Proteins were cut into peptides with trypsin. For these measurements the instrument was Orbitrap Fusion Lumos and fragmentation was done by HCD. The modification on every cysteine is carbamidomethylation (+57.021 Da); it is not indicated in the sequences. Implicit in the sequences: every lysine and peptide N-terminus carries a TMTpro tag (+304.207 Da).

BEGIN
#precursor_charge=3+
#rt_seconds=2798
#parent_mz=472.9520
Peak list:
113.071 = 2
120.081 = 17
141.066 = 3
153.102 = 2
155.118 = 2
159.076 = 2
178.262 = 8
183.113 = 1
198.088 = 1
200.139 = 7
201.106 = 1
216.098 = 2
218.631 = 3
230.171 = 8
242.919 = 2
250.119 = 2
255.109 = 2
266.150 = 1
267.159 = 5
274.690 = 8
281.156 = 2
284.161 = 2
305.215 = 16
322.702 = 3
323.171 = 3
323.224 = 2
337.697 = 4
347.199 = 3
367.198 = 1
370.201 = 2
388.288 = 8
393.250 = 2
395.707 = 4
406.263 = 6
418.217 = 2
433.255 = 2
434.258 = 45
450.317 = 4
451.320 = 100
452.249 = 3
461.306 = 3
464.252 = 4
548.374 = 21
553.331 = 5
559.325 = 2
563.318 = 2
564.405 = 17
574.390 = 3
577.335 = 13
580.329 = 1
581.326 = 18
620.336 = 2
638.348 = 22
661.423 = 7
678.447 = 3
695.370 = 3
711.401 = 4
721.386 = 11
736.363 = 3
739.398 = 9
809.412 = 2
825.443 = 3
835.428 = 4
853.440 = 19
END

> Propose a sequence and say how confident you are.
EFGTNIK
P(correct): 0.99

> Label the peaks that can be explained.
m/z 120.081: F immonium
m/z 141.066: int. GT-H2O
m/z 159.076: int. GT
m/z 198.088: int. TN-H2O
m/z 216.098: int. TN
m/z 305.215: cleaved tag
m/z 406.263: a(1)
m/z 434.258: b(1)
m/z 451.320: y(1)
m/z 553.331: a(2)
m/z 563.318: b(2)-H2O
m/z 564.405: y(2)
m/z 581.326: b(2)
m/z 620.336: b(3)-H2O
m/z 638.348: b(3)
m/z 661.423: y(3)-NH3
m/z 678.447: y(3)
m/z 711.401: a(4)
m/z 721.386: b(4)-H2O
m/z 739.398: b(4)
m/z 825.443: a(5)
m/z 835.428: b(5)-H2O
m/z 853.440: b(5)